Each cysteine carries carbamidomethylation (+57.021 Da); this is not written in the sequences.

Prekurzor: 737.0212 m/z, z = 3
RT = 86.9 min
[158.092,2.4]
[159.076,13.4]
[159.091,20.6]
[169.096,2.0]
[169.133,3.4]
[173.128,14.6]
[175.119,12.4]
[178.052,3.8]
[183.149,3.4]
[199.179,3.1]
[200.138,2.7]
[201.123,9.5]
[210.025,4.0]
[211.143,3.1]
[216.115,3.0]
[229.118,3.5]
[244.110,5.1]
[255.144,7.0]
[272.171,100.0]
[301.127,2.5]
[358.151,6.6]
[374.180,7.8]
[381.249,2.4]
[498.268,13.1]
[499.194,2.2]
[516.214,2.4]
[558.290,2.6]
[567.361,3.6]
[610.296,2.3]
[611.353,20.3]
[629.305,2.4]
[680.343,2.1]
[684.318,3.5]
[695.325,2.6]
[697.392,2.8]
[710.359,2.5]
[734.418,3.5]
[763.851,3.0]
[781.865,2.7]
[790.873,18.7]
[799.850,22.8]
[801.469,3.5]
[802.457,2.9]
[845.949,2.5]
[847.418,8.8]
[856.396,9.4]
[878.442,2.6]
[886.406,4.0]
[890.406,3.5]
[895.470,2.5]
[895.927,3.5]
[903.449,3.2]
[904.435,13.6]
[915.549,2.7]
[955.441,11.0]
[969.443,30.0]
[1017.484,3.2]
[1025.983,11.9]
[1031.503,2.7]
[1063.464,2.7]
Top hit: SAGWNIPIGLLYCDLPEPR + a potassium ion in place of a proton (+37.956 Da) (site open) (toss-up)
Assignments:
[158.092,2.4] "y1-NH3"
[159.076,13.4] "b2"
[159.091,20.6] "imm W"
[169.096,2.0] "unassigned"
[169.133,3.4] "unassigned"
[173.128,14.6] "unassigned"
[175.119,12.4] "y1"
[178.052,3.8] "unassigned"
[183.149,3.4] "IP-CO internal"
[199.179,3.1] "unassigned"
[200.138,2.7] "unassigned"
[201.123,9.5] "unassigned"
[210.025,4.0] "unassigned"
[211.143,3.1] "IP internal"
[216.115,3.0] "unassigned"
[229.118,3.5] "unassigned"
[244.110,5.1] "GW internal"
[255.144,7.0] "y2-NH3"
[272.171,100.0] "y2"
[301.127,2.5] "WN internal"
[358.151,6.6] "GWN internal"
[374.180,7.8] "unassigned"
[381.249,2.4] "IPIG internal"
[498.268,13.1] "y4"
[499.194,2.2] "b5-NH3"
[516.214,2.4] "b5"
[558.290,2.6] "unassigned"
[567.361,3.6] "unassigned"
[610.296,2.3] "unassigned"
[611.353,20.3] "y5"
[629.305,2.4] "b6"
[680.343,2.1] "unassigned"
[684.318,3.5] "unassigned"
[695.325,2.6] "unassigned"
[697.392,2.8] "unassigned"
[710.359,2.5] "unassigned"
[734.418,3.5] "unassigned"
[763.851,3.0] "unassigned"
[781.865,2.7] "y13-H2O²⁺"
[790.873,18.7] "y13²⁺"
[799.850,22.8] "unassigned"
[801.469,3.5] "unassigned"
[802.457,2.9] "unassigned"
[845.949,2.5] "unassigned"
[847.418,8.8] "y14²⁺"
[856.396,9.4] "unassigned"
[878.442,2.6] "b9-H2O"
[886.406,4.0] "unassigned"
[890.406,3.5] "unassigned"
[895.470,2.5] "unassigned"
[895.927,3.5] "y15-NH3²⁺"
[903.449,3.2] "unassigned"
[904.435,13.6] "y15²⁺"
[915.549,2.7] "unassigned"
[955.441,11.0] "unassigned"
[969.443,30.0] "unassigned"
[1017.484,3.2] "y17-NH3²⁺"
[1025.983,11.9] "y17²⁺"
[1031.503,2.7] "unassigned"
[1063.464,2.7] "unassigned"

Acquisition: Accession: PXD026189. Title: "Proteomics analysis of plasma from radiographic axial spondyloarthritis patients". The origin of the sample is Homo sapiens. Sample conditions: material: depleted plasma; treatment: adalimumab; clinical group: axial spondyloarthritis, responder. The peptides come from proteins digested with trypsin. Instrument: Q Exactive HF.